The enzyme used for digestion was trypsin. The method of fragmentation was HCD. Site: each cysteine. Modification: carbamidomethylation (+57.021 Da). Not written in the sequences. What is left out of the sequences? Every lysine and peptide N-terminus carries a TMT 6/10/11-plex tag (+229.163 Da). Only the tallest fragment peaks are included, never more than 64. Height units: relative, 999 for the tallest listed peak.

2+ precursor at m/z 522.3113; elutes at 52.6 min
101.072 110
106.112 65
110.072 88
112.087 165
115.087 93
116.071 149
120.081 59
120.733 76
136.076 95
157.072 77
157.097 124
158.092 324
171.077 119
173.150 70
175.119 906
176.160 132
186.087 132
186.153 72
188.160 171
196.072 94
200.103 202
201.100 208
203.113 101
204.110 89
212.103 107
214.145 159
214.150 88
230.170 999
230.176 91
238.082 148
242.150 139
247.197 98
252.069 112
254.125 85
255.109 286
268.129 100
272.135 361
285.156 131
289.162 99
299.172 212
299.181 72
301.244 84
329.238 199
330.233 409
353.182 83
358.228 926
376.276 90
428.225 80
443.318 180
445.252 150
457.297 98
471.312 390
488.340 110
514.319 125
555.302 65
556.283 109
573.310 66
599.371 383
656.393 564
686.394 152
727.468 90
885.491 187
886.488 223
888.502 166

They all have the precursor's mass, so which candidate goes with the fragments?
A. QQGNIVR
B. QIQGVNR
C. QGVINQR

The answer is B, QIQGVNR. How many b and y ions does each candidate match? 3 for A, 9 for B and 4 for C.

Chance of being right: 0.99
Annotation: 101.072 -> imm. Q, 112.087 -> imm. R-NH3, 157.097 -> GV internal, 158.092 -> y1-NH3, 175.119 -> y1, 186.087 -> QG internal, 230.170 -> intact tag, 242.150 -> IQ internal, 272.135 -> y2-NH3, 285.156 -> QGV internal, 289.162 -> y2, 299.172 -> IQG internal, 330.233 -> a1, 358.228 -> b1, 428.225 -> y4-NH3, 443.318 -> a2, 445.252 -> y4, 471.312 -> b2, 556.283 -> y5-NH3, 573.310 -> y5, 599.371 -> b3, 656.393 -> b4, 686.394 -> y6